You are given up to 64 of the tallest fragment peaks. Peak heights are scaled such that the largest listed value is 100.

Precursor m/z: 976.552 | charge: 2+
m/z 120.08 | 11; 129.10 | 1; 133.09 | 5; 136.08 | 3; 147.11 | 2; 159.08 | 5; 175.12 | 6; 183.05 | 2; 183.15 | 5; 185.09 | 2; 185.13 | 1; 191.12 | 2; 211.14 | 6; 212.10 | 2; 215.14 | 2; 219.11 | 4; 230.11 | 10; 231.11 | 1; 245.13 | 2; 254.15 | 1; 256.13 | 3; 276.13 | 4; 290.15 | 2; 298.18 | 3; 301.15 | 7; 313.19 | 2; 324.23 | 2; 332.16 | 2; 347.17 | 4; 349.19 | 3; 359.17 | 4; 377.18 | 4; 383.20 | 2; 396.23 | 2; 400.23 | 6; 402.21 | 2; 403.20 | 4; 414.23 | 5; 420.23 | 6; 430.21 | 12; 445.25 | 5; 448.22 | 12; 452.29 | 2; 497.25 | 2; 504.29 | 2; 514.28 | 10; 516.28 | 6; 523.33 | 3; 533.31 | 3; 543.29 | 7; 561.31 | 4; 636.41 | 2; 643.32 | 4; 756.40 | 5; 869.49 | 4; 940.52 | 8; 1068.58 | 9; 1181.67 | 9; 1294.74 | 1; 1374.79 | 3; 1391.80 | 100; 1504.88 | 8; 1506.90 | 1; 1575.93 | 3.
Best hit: TGAFALPILQALLENPQR
Probability: 99%
Formula: C89H146N24O25 | Explained intensity: 83% | Bond coverage: 15 of 17 | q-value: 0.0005
Explained peaks: 120.08 is immonium F, 159.08 is b2, 175.12 is y1, 183.15 is int(LP-CO), 185.13 is int(AL), 191.12 is int(AF-CO), 211.14 is int(LP), 212.10 is b3-H2O, 219.11 is int(AF), 230.11 is b3, 231.11 is b3 isotope, 276.13 is int(GAF), 290.15 is int(AFA), 313.19 is int(LQA), 324.23 is int(LPI), 347.17 is int(GAFA), 349.19 is a4, 359.17 is b4-H2O, 377.18 is b4, 383.20 is y3-NH3, 400.23 is y3, 420.23 is a5, 430.21 is b5-H2O, 448.22 is b5, 452.29 is int(PILQ), 497.25 is y4-NH3, 514.28 is y4, 523.33 is int(PILQA), 533.31 is a6, 543.29 is b6-H2O, 561.31 is b6, 636.41 is int(PILQAL), 643.32 is y5, 756.40 is y6, 869.49 is y7, 940.52 is y8, 1068.58 is y9, 1181.67 is y10, 1294.74 is y11, 1374.79 is y12-NH3, 1391.80 is y12, 1504.88 is y13, 1575.93 is y14

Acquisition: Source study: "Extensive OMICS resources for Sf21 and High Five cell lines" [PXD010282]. Species in the dataset: Spodoptera frugiperda and Trichoplusia ni. Sample details: strain: Sf21; material: cells; extract: tryptic peptides, high pH reversed-phase prefractionated; method: MaxQuant Andromeda peak list, HCD FTMS. Digestion protease: trypsin. Processing: isotope clusters collapsed and converted to charge 1; other peaks left as measured.